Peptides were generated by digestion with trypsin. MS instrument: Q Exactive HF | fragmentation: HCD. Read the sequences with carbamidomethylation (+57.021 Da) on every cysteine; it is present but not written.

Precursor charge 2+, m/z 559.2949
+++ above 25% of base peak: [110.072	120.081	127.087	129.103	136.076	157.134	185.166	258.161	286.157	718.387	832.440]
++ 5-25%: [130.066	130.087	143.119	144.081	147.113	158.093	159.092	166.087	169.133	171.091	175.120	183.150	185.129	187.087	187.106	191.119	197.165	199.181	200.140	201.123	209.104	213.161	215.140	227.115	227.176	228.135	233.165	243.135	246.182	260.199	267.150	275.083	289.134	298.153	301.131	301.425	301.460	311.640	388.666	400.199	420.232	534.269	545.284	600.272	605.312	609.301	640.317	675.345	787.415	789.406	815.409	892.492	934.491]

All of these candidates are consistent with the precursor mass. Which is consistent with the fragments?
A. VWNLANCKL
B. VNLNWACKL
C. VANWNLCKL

Option A: VWNLANCKL. The number of matched b and y ions is 8 for A, 2 for B and 2 for C.

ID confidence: high
Peak labels: 832.440 = y7 | 258.161 = a2 | 286.157 = b2 | 718.387 = y6 | 159.092 = imm. W | 605.312 = y5 | 400.199 = b3 | 260.199 = y2 | 815.409 = y7-NH3 | 534.269 = y4 | 420.232 = y3